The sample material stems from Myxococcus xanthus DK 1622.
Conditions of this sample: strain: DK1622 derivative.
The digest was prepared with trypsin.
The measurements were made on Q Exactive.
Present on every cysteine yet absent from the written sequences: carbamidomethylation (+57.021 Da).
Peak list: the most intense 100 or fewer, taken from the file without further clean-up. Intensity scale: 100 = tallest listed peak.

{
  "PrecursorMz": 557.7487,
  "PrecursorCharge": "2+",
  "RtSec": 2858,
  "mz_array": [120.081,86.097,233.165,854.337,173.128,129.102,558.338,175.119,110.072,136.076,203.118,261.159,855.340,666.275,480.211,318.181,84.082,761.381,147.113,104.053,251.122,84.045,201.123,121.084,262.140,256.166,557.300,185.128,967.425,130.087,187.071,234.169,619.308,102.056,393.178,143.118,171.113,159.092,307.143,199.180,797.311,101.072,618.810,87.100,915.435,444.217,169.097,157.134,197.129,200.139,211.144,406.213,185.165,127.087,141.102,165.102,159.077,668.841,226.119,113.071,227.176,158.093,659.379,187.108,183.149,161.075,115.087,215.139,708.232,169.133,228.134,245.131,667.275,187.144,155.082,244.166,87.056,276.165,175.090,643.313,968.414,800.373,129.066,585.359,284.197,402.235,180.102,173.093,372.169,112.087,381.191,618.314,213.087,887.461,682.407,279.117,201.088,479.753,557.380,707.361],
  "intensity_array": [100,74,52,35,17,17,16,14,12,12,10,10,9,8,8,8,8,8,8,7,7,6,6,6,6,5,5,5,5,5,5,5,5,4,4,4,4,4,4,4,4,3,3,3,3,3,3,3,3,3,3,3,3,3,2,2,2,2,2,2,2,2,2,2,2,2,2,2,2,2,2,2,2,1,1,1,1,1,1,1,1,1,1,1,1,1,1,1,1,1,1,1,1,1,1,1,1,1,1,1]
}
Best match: FLGMGESMDK
Reliability: 99%
Next best: none in contention
Mods: none
Theoretical neutral mass: 1113.4835 Da
Explained intensity: 64%
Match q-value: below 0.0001
Protein match: Signal recognition particle protein (ffh, Q1D2W0)
Explained peaks: 147.113 y1, 262.140 y2, 393.178 y3, 480.211 y4, 666.275 y6, 797.311 y7, 854.337 y8, 967.425 y9, 261.159 b2, 318.181 b3, 129.102 y1-H2O, 130.087 y1-NH3, 233.165 a2, 143.118 internal LG-CO, 159.077 internal GE-CO, 171.113 internal LG, 187.071 internal GE, 84.045 imm E-H2O, 84.082 imm K-NH3, 86.097 imm L/I, 102.056 imm E, 104.053 imm M, 120.081 imm F, 87.100 imm L/I isotope, 121.084 imm F isotope, 234.169 a2 isotope, 667.275 y6 isotope, 855.340 y8 isotope